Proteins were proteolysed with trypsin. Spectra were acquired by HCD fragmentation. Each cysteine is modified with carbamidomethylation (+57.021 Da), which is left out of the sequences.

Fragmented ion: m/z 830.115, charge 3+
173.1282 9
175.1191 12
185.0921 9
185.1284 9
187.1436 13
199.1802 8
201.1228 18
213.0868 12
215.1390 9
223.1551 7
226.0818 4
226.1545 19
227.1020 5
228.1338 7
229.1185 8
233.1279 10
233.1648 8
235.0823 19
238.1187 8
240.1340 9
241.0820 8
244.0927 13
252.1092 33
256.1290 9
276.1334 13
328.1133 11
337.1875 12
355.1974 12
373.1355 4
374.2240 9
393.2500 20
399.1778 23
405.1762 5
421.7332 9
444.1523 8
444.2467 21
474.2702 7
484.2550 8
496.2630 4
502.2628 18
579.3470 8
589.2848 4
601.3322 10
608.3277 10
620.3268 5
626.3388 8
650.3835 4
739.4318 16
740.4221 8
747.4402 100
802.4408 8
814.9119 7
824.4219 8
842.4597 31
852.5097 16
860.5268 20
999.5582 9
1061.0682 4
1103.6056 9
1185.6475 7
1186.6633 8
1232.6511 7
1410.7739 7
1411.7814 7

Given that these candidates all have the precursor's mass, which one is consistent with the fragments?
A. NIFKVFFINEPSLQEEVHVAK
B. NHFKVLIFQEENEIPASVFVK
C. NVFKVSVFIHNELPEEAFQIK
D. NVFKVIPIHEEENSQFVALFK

The answer is B, NHFKVLIFQEENEIPASVFVK.

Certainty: very strong, 99%
Labelled peaks: internal EN-H2O (226.0818) | b2-NH3 (235.0823) | internal PAS-H2O (238.1187) | internal EN (244.0927) | b2 (252.1092) | internal PAS (256.1290) | internal FQ (276.1334) | internal PASV (355.1974) | internal EEN (373.1355) | y7++ (374.2240) | y3 (393.2500) | b3 (399.1778) | internal FQE (405.1762) | internal PASVF (502.2628) | y5 (579.3470) | internal PASVFV (601.3322) | b5-H2O (608.3277) | b10-NH3++ (620.3268) | b5 (626.3388) | y6 (650.3835) | b6 (739.4318) | y7 (747.4402) | b13++ (814.9119) | b7 (852.5097) | y8 (860.5268) | y10 (1103.6056) | y11 (1232.6511)